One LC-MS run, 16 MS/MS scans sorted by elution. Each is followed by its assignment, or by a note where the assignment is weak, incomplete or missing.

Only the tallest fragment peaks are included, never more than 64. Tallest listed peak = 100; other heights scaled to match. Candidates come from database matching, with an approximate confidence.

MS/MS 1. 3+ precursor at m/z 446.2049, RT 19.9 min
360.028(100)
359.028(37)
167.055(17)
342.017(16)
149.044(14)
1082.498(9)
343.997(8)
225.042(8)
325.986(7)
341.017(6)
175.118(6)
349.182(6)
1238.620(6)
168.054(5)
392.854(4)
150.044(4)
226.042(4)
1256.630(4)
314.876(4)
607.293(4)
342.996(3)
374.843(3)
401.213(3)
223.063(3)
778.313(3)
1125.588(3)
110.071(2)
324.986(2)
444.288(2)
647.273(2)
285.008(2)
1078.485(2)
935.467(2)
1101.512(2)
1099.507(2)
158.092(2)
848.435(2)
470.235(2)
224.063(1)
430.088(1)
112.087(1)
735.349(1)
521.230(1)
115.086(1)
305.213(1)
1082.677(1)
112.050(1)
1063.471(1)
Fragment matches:
- 175.118: y1+
- 349.182: y3+
- 521.230: y5+
- 158.092: y1-NH3+
- 647.273: y7-H3PO4+
- 778.313: y8-H3PO4+
- 112.087: R-NH3 immonium
- 305.213: cleaved tag
Candidate: [TMTpro]-RMGS[Phospho]GDSSR (0.90)
Bond coverage: 3 of 8 | Observed mass: 1335.593 Da

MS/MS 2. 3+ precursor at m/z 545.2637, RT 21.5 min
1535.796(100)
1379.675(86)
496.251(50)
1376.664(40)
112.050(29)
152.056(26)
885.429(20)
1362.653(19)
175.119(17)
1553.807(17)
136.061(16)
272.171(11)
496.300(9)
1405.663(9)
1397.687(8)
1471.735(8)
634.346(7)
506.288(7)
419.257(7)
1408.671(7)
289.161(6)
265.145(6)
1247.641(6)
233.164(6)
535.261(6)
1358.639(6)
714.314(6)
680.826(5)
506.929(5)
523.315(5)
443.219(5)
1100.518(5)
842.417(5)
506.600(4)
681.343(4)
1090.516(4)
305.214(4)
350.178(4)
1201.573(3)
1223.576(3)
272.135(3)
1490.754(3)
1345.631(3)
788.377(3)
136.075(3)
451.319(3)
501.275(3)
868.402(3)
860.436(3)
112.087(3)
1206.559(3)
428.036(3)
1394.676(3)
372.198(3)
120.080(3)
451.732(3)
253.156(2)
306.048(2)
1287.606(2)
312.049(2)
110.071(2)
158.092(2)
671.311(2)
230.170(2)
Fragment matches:
- 175.119: y1+
- 289.161: y2+
- 419.257: b1+
- 506.288: b2+
- 634.346: b3+
- 501.275: b6++
- 1345.631: b8+
- 158.092: y1-NH3+
- 272.135: y2-NH3+
- 372.198: y3-H3PO4+
- 535.261: y4-H3PO4+
- 451.732: y7-H3PO4++
- 1247.641: b8-H3PO4+
- 681.343: b9-H3PO4++
- 112.087: R-NH3 immonium
- 136.075: Y immonium
- 305.214: cleaved tag
Candidate: [TMTpro]-NSQPNRYT[Phospho]NR (0.90)
Bond coverage: 6 of 9 | Observed mass: 1632.769 Da

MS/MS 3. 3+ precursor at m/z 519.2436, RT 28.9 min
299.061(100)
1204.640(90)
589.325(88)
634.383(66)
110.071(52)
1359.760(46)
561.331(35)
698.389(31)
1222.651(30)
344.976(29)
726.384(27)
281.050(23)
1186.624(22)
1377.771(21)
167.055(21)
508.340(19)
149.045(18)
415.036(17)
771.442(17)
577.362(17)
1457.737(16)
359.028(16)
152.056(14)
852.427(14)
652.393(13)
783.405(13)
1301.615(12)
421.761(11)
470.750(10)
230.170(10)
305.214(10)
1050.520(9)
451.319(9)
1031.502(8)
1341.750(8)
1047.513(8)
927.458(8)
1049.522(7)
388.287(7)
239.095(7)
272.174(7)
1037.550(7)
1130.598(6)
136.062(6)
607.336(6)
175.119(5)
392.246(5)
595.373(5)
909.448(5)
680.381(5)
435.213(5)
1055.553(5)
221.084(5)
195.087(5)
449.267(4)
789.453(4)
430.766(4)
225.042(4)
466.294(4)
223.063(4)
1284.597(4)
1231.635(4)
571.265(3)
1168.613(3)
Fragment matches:
- 451.319: y1+
- 508.340: y2+
- 435.213: y5++
- 392.246: b1+
- 449.267: b2+
- 577.362: y3-H3PO4+
- 634.383: y4-H3PO4+
- 771.442: y5-H3PO4+
- 589.325: b4-H3PO4+
- 726.384: b5-H3PO4+
- 783.405: b6-H3PO4+
- 110.071: H immonium
- 305.214: cleaved tag
Candidate: [TMTpro]-SGS[Phospho]AHGS[Phospho]GK[TMTpro] (0.99)
Bond coverage: 5 of 8 | Observed mass: 1554.709 Da

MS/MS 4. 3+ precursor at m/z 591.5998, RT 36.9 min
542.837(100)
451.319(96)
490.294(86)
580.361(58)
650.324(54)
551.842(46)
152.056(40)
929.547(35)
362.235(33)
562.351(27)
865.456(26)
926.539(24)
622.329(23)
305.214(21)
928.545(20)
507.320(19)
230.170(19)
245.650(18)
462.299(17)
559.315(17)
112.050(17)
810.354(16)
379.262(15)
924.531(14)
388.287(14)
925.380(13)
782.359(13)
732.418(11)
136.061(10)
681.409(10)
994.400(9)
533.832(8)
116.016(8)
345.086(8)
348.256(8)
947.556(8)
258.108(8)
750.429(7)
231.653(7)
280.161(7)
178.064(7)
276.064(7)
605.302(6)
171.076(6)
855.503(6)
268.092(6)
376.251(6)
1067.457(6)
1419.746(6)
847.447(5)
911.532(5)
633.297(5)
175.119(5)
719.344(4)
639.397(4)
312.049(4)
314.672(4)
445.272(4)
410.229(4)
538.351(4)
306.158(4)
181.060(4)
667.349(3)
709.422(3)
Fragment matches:
- 451.319: y1+
- 580.361: y2+
- 681.409: y3+
- 362.235: b1+
- 490.294: b2+
- 650.324: b3+
- 810.354: b4+
- 925.380: b5+
- 562.351: y2-H2O+
- 750.429: y4-H3PO4+
- 865.456: y5-H3PO4+
- 633.297: b3-NH3+
- 994.400: b6-H3PO4+
- 462.299: a2+
- 622.329: a3+
- 782.359: a4+
- 276.064: int(C[Carbamidomethyl]D)
- 305.214: cleaved tag
Candidate: [TMTpro]-GQC[Carbamidomethyl]C[Carbamidomethyl]DS[Phospho]TEK[TMTpro] (0.98)
Bond coverage: 8 of 8 | Observed mass: 1771.778 Da

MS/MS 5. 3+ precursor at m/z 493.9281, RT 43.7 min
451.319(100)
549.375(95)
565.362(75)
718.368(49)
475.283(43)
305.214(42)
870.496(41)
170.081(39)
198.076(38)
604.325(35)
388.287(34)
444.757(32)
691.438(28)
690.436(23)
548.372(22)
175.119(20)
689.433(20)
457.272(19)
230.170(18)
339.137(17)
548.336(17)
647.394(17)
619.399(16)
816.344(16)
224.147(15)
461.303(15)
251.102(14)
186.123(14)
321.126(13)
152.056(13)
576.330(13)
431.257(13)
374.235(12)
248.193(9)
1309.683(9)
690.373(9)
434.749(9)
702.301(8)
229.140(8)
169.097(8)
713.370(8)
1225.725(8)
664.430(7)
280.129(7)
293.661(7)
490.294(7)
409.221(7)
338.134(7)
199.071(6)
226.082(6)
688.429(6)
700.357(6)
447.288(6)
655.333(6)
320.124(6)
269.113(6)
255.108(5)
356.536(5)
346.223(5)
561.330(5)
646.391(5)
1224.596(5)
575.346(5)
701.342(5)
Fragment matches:
- 451.319: y1+
- 565.362: y2+
- 664.430: y3+
- 702.301: b3+
- 816.344: b4+
- 548.336: y2-NH3+
- 475.283: b2-H3PO4+
- 604.325: b3-H3PO4+
- 718.368: b4-H3PO4+
- 305.214: cleaved tag
Candidate: [TMTpro]-S[Phospho]TENVNK[TMTpro] (0.80); alternatively [TMTpro]-ST[Phospho]ENVNK[TMTpro] (0.20)
Observed mass: 1478.762 Da

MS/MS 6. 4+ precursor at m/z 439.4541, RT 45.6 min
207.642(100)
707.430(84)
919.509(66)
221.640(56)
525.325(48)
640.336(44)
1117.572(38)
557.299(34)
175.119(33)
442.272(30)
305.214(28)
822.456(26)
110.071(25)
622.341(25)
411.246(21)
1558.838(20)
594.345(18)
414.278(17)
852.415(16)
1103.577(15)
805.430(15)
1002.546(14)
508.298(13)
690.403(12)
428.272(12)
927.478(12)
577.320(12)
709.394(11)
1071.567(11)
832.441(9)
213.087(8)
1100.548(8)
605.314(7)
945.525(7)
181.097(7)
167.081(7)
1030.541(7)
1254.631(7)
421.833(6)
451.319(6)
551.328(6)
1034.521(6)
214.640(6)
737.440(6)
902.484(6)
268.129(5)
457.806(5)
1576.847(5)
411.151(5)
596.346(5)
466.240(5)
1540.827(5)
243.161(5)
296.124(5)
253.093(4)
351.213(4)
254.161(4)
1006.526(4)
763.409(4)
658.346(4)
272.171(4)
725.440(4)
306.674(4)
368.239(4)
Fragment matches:
- 175.119: y1+
- 428.272: y3+
- 214.640: y3++
- 525.325: y4+
- 442.272: b1+
- 221.640: b1++
- 557.299: b2+
- 411.246: y3-NH3+
- 508.298: y4-NH3+
- 594.345: y5-H3PO4+
- 707.430: y6-H3PO4+
- 822.456: y7-H3PO4+
- 919.509: y8-H3PO4+
- 640.336: b3-H3PO4+
- 852.415: b5-H3PO4+
- 414.278: a1+
- 213.087: int(PD)
- 254.161: int(PR)
- 351.213: int(PPR)
- 110.071: H immonium
- 305.214: cleaved tag
Candidate: [TMTpro]-HDT[Phospho]PDLS[Phospho]PPRR (0.99)
Bond coverage: 5 of 10 | Observed mass: 1753.787 Da

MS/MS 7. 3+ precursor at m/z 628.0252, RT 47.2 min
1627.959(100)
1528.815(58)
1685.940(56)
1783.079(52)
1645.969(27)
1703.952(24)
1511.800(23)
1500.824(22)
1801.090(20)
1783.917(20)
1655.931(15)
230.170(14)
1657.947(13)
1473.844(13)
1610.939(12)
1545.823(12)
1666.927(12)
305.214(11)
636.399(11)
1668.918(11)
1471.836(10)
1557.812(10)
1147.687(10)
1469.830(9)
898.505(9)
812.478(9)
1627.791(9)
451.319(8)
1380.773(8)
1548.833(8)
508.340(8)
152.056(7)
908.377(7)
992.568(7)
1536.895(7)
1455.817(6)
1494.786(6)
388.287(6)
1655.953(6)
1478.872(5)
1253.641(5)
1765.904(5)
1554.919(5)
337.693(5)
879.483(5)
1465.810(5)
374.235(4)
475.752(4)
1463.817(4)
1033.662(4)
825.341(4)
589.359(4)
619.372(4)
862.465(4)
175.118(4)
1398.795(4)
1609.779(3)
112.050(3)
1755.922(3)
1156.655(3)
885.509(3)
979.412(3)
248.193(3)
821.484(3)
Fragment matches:
- 451.319: y1+
- 508.340: y2+
- 636.399: y3+
- 879.483: y5+
- 619.372: y3-NH3+
- 862.465: y5-NH3+
- 1033.662: b4-H3PO4+
- 305.214: cleaved tag
Candidate: [TMTpro]-S[Phospho]K[TMTpro]VQDQGK[TMTpro] (0.90)
Bond coverage: 4 of 7 | Observed mass: 1881.054 Da

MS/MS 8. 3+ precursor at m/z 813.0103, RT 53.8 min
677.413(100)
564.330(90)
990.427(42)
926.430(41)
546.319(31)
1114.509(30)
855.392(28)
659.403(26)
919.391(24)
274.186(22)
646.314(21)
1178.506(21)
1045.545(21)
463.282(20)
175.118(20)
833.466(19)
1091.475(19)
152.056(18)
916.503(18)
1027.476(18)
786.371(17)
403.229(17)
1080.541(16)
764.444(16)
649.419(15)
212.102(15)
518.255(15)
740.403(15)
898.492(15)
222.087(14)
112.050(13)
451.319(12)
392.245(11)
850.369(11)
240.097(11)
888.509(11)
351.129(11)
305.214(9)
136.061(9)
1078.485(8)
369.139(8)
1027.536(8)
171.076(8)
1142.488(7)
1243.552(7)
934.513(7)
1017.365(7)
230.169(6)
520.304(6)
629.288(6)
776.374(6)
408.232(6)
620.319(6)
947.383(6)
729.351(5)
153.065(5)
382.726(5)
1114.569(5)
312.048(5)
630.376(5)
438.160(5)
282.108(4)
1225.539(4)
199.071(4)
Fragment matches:
- 175.118: y1+
- 274.186: y2+
- 403.229: y3+
- 518.255: y4+
- 646.314: y5+
- 850.369: y7+
- 1017.365: y8+
- 392.245: b1+
- 463.282: b2+
- 564.330: b3+
- 677.413: b4+
- 764.444: b5+
- 629.288: y5-NH3+
- 729.351: y6-CH4SO+
- 786.371: y7-CH4SO+
- 919.391: y8-H3PO4+
- 990.427: y9-H3PO4+
- 1091.475: y10-H3PO4+
- 1178.506: y11-H3PO4+
- 546.319: b3-H2O+
- 659.403: b4-H2O+
- 833.466: b6-H3PO4+
- 934.513: b7-H3PO4+
- 649.419: a4+
- 305.214: cleaved tag
Candidate: [TMTpro]-SATLSS[Phospho]TESTAS[Phospho]GM[Oxidation]QDEVR (0.80); alternatively [TMTpro]-SATLSST[Phospho]ESTAS[Phospho]GM[Oxidation]QDEVR (0.20)
Observed mass: 2436.009 Da

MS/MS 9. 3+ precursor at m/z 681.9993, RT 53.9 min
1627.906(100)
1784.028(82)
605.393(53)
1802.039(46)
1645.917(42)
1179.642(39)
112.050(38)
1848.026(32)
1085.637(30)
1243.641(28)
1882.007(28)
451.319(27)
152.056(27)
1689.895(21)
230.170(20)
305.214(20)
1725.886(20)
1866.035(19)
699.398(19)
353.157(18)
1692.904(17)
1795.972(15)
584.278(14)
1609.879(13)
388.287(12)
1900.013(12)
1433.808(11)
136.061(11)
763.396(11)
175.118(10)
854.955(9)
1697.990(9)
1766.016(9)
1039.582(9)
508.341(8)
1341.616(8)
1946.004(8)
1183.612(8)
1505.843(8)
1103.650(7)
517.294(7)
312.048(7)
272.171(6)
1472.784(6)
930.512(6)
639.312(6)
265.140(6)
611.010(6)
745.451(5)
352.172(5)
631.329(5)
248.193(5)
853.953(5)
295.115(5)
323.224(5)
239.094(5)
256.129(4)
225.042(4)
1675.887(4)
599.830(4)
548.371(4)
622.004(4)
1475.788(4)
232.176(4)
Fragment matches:
- 451.319: y1+
- 508.341: y2+
- 605.393: y3+
- 1183.612: y8+
- 745.451: y5-H3PO4+
- 1085.637: y8-H3PO4+
- 517.294: b2-CH4SO+
- 763.396: b4-H3PO4+
- 1341.616: b9-H3PO4+
- 305.214: cleaved tag
Candidate: [TMTpro]-M[Oxidation]ELS[Phospho]PSRAS[Phospho]PGK[TMTpro] (0.80); alternatively [TMTpro]-M[Oxidation]ELS[Phospho]PS[Phospho]RASPGK[TMTpro] (0.10)
Observed mass: 2042.976 Da

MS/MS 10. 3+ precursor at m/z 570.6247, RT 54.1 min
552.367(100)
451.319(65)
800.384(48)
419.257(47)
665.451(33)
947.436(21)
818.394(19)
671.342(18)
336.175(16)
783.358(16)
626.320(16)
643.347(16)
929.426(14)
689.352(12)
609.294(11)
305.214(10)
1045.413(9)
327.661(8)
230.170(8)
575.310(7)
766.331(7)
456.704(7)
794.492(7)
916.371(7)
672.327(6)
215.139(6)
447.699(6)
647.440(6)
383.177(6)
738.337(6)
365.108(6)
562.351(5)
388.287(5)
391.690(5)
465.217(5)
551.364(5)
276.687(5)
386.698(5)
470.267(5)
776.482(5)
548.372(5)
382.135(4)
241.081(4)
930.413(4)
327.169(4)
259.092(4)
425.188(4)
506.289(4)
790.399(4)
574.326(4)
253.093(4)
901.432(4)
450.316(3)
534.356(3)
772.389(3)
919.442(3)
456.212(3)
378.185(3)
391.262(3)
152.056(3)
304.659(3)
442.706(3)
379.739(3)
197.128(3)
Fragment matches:
- 451.319: y1+
- 552.367: y2+
- 276.687: y2++
- 665.451: y3+
- 794.492: y4+
- 419.257: b1+
- 506.289: b2+
- 916.371: b5+
- 1045.413: b6+
- 534.356: y2-H2O+
- 647.440: y3-H2O+
- 776.482: y4-H2O+
- 575.310: b3-H3PO4+
- 689.352: b4-H3PO4+
- 818.394: b5-H3PO4+
- 947.436: b6-H3PO4+
- 391.262: a1+
- 197.128: int(LT-H2O)
- 215.139: int(LT)
- 241.081: int(EE-H2O)
- 259.092: int(EE)
- 305.214: cleaved tag
Candidate: [TMTpro]-NSS[Phospho]NEELTK[TMTpro] (0.95)
Bond coverage: 6 of 8 | Observed mass: 1708.852 Da

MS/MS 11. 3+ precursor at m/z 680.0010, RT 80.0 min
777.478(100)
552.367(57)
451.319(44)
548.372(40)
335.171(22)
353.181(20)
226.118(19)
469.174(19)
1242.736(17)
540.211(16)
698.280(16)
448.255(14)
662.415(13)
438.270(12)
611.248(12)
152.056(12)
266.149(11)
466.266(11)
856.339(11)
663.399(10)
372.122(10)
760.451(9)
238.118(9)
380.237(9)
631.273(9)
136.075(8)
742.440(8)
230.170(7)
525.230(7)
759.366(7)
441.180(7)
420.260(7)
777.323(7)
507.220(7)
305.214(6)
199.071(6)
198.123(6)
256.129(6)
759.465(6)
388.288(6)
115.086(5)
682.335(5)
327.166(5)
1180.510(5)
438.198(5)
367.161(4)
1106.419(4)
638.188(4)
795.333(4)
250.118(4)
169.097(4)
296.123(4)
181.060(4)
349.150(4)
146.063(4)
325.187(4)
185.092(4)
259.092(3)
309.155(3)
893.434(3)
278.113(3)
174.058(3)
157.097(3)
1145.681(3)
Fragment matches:
- 451.319: y1+
- 552.367: y2+
- 777.478: y4+
- 1145.681: y8+
- 1242.736: y9+
- 174.058: b1+
- 638.188: b5+
- 662.415: y3-H2O+
- 663.399: y3-NH3+
- 759.465: y4-H2O+
- 760.451: y4-NH3+
- 380.237: y4-H2O++
- 372.122: b3-H3PO4+
- 469.174: b4-H3PO4+
- 540.211: b5-H3PO4+
- 611.248: b6-H3PO4+
- 698.280: b7-H3PO4+
- 795.333: b8-H3PO4+
- 146.063: a1+
- 157.097: int(SP-CO)
- 169.097: int(PA)
- 185.092: int(SP)
- 198.123: int(PQ-CO)
- 226.118: int(PQ)
- 238.118: int(ASP-H2O)
- 256.129: int(ASP)
- 266.149: int(PPA)
- 309.155: int(PQT-H2O)
- 327.166: int(PQT)
- 353.181: int(ASPP)
- 466.266: int(PPASL)
- 305.214: cleaved tag
Candidate: [Acetyl]-MES[Phospho]PAASPPASLPQTK[TMTpro] (0.99)
Bond coverage: 7 of 15 | Observed mass: 2036.981 Da

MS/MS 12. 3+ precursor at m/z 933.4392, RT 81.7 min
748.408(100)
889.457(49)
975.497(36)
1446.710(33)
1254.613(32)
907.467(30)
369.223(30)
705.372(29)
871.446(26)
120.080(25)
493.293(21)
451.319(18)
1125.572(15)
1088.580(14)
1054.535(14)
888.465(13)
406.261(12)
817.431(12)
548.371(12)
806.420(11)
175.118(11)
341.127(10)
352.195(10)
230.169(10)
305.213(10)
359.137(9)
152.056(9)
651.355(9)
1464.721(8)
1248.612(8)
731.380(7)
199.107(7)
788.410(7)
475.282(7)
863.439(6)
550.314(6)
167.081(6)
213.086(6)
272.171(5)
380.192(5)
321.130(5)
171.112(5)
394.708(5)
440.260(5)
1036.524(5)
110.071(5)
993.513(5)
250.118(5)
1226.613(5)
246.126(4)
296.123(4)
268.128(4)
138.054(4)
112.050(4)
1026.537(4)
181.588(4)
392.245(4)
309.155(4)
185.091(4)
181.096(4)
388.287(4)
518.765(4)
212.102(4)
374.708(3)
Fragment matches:
- 175.118: y1+
- 272.171: y2+
- 369.223: y3+
- 440.260: y4+
- 651.355: y6+
- 748.408: y7+
- 374.708: y7++
- 406.261: b1+
- 493.293: b2+
- 705.372: b4+
- 806.420: b5+
- 907.467: b6+
- 1054.535: b7+
- 1125.572: b8+
- 1254.613: b9+
- 352.195: y3-NH3+
- 731.380: y7-NH3+
- 817.431: y8-H3PO4+
- 888.465: y9-H3PO4+
- 975.497: y10-H3PO4+
- 1088.580: y11-H3PO4+
- 1248.612: y12-H3PO4+
- 1446.710: y14-H3PO4+
- 475.282: b2-H2O+
- 788.410: b5-H2O+
- 889.457: b6-H2O+
- 1036.524: b7-H2O+
- 1026.537: a7+
- 1226.613: a9+
- 167.081: int(SP-H2O)
- 171.112: int(PT-CO)
- 181.096: int(PT-H2O)
- 185.091: int(SP)
- 199.107: int(PT)
- 212.102: int(PN)
- 213.086: int(PD)
- 309.155: int(PPN)
- 341.127: int(PTC[Carbamidomethyl]-H2O)
- 359.137: int(PTC[Carbamidomethyl])
- 380.192: int(PPNA)
- 120.080: F immonium
- 305.213: cleaved tag
Candidate: [TMTpro]-TSPDTTFAEPTC[Carbamidomethyl]LSAS[Phospho]PPNAPPR (0.99)
Bond coverage: 14 of 22 | Observed mass: 2797.296 Da

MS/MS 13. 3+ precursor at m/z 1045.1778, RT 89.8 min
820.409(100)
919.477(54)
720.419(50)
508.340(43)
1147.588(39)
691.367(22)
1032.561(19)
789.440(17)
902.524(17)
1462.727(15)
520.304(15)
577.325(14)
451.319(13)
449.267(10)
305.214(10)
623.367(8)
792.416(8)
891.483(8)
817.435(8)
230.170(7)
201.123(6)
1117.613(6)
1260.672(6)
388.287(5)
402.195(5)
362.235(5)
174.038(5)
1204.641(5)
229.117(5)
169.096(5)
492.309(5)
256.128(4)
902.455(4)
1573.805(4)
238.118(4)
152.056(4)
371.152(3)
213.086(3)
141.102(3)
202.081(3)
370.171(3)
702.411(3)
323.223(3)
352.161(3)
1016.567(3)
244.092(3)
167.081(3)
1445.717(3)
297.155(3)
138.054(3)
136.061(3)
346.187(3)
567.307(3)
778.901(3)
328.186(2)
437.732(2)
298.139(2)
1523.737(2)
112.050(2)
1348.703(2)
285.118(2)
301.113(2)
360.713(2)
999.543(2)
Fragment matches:
- 451.319: y1+
- 508.340: y2+
- 623.367: y3+
- 720.419: y4+
- 360.713: y4++
- 362.235: b1+
- 449.267: b2+
- 520.304: b3+
- 577.325: b4+
- 691.367: b5+
- 820.409: b6+
- 919.477: b7+
- 1032.561: b8+
- 1147.588: b9+
- 1260.672: b10+
- 1462.727: b12+
- 702.411: y4-H2O+
- 789.440: y5-H3PO4+
- 902.524: y6-H3PO4+
- 1016.567: y7-H3PO4+
- 1117.613: y8-H3PO4+
- 1204.641: y9-H3PO4+
- 1573.805: y13-H3PO4+
- 902.455: b7-NH3+
- 492.309: a3+
- 792.416: a6+
- 891.483: a7+
- 141.102: int(PA-CO)
- 169.096: int(PA)
- 201.123: int(LS)
- 202.081: int(SN)
- 213.086: int(DP)
- 229.117: int(EV)
- 238.118: int(PAS-H2O)
- 244.092: int(NE)
- 256.128: int(PAS)
- 301.113: int(GNE)
- 328.186: int(VID)
- 370.171: int(PASN)
- 371.152: int(SDPA)
- 305.214: cleaved tag
Candidate: [TMTpro]-GSAGNEVIDLSDPASNSTNLS[Phospho]PDGK[TMTpro] (0.99)
Bond coverage: 15 of 24 | Observed mass: 3132.512 Da

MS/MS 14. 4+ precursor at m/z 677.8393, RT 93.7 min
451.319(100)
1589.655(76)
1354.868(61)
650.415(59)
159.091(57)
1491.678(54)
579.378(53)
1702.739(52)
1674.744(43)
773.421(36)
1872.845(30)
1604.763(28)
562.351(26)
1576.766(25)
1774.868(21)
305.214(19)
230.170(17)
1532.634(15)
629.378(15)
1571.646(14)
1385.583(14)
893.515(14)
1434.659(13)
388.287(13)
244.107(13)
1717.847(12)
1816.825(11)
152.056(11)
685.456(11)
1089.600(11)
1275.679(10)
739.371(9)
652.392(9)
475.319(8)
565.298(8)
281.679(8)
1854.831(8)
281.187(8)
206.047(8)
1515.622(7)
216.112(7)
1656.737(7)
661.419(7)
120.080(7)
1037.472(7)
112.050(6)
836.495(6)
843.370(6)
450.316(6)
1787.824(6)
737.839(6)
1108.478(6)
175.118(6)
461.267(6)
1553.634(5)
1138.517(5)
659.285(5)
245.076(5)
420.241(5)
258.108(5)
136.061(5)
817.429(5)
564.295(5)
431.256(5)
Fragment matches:
- 451.319: y1+
- 579.378: y2+
- 650.415: y3+
- 836.495: y4+
- 893.515: y5+
- 420.241: b1+
- 1532.634: b10+
- 1589.655: b11+
- 1702.739: b12+
- 1872.845: b14+
- 562.351: y2-NH3+
- 281.679: y2-NH3++
- 773.421: b4-H3PO4+
- 1037.472: b6-H2O+
- 1138.517: b7-H2O+
- 1385.583: b9-H2O+
- 1434.659: b10-H3PO4+
- 1491.678: b11-H3PO4+
- 1571.646: b11-H2O+
- 1604.763: b12-H3PO4+
- 1717.847: b13-H3PO4+
- 1774.868: b14-H3PO4+
- 1854.831: b14-H2O+
- 1674.744: a12+
- 216.112: int(GW-CO)
- 244.107: int(GW)
- 159.091: W immonium
- 305.214: cleaved tag
Candidate: [TMTpro]-DRQS[Phospho]PSTC[Carbamidomethyl]SEGLLGWAQK[TMTpro] (0.90)
Bond coverage: 9 of 17 | Observed mass: 2707.328 Da

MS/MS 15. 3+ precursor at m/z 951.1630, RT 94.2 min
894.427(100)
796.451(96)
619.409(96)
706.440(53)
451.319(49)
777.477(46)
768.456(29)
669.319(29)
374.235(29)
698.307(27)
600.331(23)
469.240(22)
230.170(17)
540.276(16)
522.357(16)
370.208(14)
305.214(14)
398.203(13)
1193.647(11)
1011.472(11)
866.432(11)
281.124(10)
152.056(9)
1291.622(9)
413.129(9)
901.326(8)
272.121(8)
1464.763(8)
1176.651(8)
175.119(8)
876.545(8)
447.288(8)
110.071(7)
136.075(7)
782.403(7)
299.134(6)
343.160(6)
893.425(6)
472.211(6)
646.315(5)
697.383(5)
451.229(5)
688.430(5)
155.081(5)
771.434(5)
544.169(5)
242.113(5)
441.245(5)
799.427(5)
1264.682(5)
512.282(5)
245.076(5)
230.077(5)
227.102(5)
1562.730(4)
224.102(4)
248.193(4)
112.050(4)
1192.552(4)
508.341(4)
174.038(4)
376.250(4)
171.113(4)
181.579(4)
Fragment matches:
- 451.319: y1+
- 522.357: y2+
- 619.409: y3+
- 706.440: y4+
- 777.477: y5+
- 876.545: y6+
- 1176.651: y10+
- 472.211: b1+
- 698.307: b3+
- 894.427: b5+
- 1192.552: b9+
- 1291.622: b10+
- 1562.730: b13+
- 688.430: y4-H2O+
- 600.331: b3-H3PO4+
- 697.383: b4-H3PO4+
- 796.451: b5-H3PO4+
- 1193.647: b10-H3PO4+
- 1264.682: b11-H3PO4+
- 1464.763: b13-H3PO4+
- 866.432: a5+
- 155.081: int(PG)
- 171.113: int(VA)
- 224.102: int(PGS-H2O)
- 227.102: int(PE)
- 230.077: int(GGD)
- 242.113: int(PGS)
- 299.134: int(PGSG)
- 343.160: int(IGGD)
- 398.203: int(PGSGV)
- 469.240: int(PGSGVA)
- 305.214: cleaved tag
Candidate: [TMTpro]-S[Phospho]PEPVPGSGVAAEIGGDAVASPAK[TMTpro] (0.99)
Bond coverage: 13 of 23 | Observed mass: 2850.467 Da

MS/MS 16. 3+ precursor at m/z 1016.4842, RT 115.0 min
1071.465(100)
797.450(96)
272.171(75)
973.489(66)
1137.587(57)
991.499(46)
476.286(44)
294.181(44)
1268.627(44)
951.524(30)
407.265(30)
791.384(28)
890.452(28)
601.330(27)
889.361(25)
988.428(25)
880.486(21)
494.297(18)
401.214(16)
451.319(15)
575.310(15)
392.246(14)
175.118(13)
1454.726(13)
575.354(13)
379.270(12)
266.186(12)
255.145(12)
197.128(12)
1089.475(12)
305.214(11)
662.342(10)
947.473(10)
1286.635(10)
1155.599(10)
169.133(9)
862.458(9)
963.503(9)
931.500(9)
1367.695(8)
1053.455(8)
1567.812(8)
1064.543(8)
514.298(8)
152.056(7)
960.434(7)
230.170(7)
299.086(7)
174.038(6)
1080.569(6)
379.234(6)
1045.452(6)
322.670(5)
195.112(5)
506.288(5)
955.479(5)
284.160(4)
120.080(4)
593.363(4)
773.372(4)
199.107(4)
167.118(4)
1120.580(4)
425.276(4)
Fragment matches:
- 175.118: y1+
- 272.171: y2+
- 401.214: y3+
- 514.298: y4+
- 601.330: y5+
- 797.450: y7+
- 392.246: b1+
- 506.288: b2+
- 889.361: b5+
- 988.428: b6+
- 1089.475: b7+
- 255.145: y2-NH3+
- 880.486: y8-H3PO4+
- 951.524: y9-H3PO4+
- 1080.569: y10-H3PO4+
- 1137.587: y11-H3PO4+
- 1268.627: y12-H3PO4+
- 1367.695: y13-H3PO4+
- 1454.726: y14-H3PO4+
- 1567.812: y15-H3PO4+
- 575.310: b3-H3PO4+
- 662.342: b4-H3PO4+
- 791.384: b5-H3PO4+
- 890.452: b6-H3PO4+
- 991.499: b7-H3PO4+
- 1071.465: b7-H2O+
- 960.434: a6+
- 167.118: int(PP-CO)
- 169.133: int(PV-CO)
- 195.112: int(PP)
- 197.128: int(PV)
- 199.107: int(TP)
- 284.160: int(PVS)
- 294.181: int(PPV)
- 407.265: int(PPVL)
- 494.297: int(PPVLS)
- 593.363: int(PPVLSV)
- 305.214: cleaved tag
Candidate: [TMTpro]-SNS[Phospho]SEVTPPVLSVMGEAT[Phospho]PVSIEPR (0.70); alternatively [TMTpro]-SNSS[Phospho]EVTPPVLSVMGEAT[Phospho]PVSIEPR (0.30)
Observed mass: 3046.431 Da

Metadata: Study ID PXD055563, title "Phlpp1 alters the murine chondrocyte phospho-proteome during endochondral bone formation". Source organism: Mus musculus. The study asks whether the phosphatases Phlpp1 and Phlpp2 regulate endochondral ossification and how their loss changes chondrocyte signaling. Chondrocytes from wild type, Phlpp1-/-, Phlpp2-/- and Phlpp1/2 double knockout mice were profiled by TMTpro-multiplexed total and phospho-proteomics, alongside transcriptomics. Recorded for this sample: material: chondrocytes; extract: phosphopeptide enriched (Fe-NTA); fraction: 01. The proteins underwent trypsin digestion. Source instrument: Orbitrap Fusion Lumos.